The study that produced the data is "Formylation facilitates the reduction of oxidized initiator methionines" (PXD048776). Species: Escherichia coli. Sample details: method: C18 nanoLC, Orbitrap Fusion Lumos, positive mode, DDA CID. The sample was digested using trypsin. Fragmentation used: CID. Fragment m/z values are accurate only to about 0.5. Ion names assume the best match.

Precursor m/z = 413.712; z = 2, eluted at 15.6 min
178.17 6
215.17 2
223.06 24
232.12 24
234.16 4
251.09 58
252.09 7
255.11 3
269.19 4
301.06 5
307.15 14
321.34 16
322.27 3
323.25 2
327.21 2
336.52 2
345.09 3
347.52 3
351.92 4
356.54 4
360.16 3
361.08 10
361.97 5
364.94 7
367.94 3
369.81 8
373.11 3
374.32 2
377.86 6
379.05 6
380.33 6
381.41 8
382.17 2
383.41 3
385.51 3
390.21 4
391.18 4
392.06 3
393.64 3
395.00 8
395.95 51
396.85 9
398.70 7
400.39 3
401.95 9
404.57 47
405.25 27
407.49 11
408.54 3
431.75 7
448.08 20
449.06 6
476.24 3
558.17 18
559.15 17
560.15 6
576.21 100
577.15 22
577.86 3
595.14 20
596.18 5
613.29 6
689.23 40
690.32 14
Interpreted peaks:
mz,ion
223.06,a(2)
232.12,y(2)
251.09,b(2)
361.08,y(3) or b(3)-H2O
379.05,b(3)
404.57,parent-H2O^2
448.08,y(4)
558.17,y(5)-H2O
576.21,y(5)
595.14,b(5)
596.18,b(5) M+1
689.23,y(6)
690.32,y(6) M+1
Best match: HLQSEGR (very high)
Bonds covered: 4 of 6
Taxon: Escherichia coli
Neutral mass: 825.409 Da
Order not shown by the fragments: S4-E5, G6-R7